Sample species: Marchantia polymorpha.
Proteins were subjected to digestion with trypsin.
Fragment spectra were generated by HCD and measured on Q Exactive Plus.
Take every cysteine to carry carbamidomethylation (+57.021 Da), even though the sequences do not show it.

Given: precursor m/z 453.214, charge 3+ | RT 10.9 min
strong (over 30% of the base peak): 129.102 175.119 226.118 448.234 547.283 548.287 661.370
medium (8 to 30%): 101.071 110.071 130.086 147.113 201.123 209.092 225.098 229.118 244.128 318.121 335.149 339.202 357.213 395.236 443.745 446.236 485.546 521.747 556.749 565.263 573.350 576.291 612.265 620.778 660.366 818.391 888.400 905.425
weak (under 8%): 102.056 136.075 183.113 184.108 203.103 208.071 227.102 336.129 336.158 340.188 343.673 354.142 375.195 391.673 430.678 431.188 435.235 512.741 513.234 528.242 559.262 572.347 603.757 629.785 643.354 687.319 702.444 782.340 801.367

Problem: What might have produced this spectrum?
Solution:
1. VESHSNQQLCR	confident, 99%

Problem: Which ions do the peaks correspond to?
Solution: 101.071 -> Imm-Q, 102.056 -> Imm-E, 110.071 -> Imm-H, 175.119 -> y1, 201.123 -> a2, 229.118 -> b2, 318.121 -> y2-NH3, 335.149 -> y2, 336.129 -> int(ESH-H2O), 354.142 -> int(ESH), 391.673 -> b7 2+, 448.234 -> y3, 512.741 -> y8-H2O 2+, 513.234 -> y8-NH3 2+, 521.747 -> y8 2+, 556.749 -> y9-NH3 2+, 559.262 -> y4-NH3, 565.263 -> y9 2+, 576.291 -> y4, 620.778 -> y10-H2O 2+, 629.785 -> y10 2+, 687.319 -> y5-NH3, 782.340 -> b7, 801.367 -> y6-NH3, 818.391 -> y6, 888.400 -> y7-NH3, 905.425 -> y7

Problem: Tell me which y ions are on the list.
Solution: y1, y2, y3, y4, y6, y7, y8, y9 and y10.